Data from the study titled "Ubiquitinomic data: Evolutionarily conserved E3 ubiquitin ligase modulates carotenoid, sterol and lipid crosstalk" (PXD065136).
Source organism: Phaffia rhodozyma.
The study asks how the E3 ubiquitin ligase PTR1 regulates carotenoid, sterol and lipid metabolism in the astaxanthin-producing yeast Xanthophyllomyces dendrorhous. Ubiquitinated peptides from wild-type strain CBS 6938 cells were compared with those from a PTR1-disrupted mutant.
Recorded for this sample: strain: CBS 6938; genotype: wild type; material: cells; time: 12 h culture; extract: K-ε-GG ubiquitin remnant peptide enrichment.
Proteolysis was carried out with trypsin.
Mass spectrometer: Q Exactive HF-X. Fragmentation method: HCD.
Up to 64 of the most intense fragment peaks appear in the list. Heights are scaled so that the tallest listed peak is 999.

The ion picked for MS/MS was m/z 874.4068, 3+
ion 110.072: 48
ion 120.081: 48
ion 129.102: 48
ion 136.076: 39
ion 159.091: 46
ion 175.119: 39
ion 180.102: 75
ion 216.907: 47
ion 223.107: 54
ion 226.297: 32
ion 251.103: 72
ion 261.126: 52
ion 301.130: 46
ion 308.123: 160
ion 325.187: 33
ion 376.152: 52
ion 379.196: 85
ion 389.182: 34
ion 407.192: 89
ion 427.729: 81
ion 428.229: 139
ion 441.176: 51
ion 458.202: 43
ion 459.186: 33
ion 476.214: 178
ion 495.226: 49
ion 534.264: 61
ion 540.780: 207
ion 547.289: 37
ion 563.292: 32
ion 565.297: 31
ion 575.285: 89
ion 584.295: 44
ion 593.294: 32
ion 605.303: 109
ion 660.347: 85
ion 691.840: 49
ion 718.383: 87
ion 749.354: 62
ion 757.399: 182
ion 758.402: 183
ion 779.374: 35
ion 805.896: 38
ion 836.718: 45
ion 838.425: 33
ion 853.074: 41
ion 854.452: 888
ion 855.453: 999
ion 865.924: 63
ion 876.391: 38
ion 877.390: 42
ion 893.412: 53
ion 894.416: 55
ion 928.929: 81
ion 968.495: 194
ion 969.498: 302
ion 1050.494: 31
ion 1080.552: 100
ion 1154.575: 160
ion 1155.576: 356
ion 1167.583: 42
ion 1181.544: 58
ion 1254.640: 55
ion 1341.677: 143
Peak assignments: {"H immonium": 110.072, "F immonium": 120.081, "y1": 175.119, "b2": 261.126, "b3": 376.152, "y8²⁺": 428.229, "y5": 534.264, "y11²⁺": 540.780, "y12-H2O²⁺": 575.285, "y12²⁺": 584.295, "y6": 605.303, "y15²⁺": 691.840, "y7": 718.383, "y16²⁺": 749.354, "y17²⁺": 805.896, "prec-CH4SO³⁺": 853.074, "y19²⁺": 928.929, "y11": 1080.552, "y12": 1167.583}
Peptide: IM(ox)DFK(gg)DMLDGSASPGAHLASGQSR (prob. 0.99)
Modifications: oxidation on M2 and a diglycine remnant of ubiquitin on K5 | Molecular formula: C108H173N33O39S2 | Backbone bonds with an ion: 13 of 23 | Protein match: G protein-coupled receptor, rhodopsin-like (A0A0F7SKV1) | Position in protein: 582-605 | Protein's organism: Phaffia rhodozyma
Probable second peptide in the scan: SYGVSVWNPPPPQYR/2 at m/z 873.93, with b2 251.103, b3 308.123, b4 407.192, y4 563.292, b6 593.294, y5 660.347, y6 757.399, b7 779.374, y7 854.452, b8 893.412, y8 968.495, y9 1154.575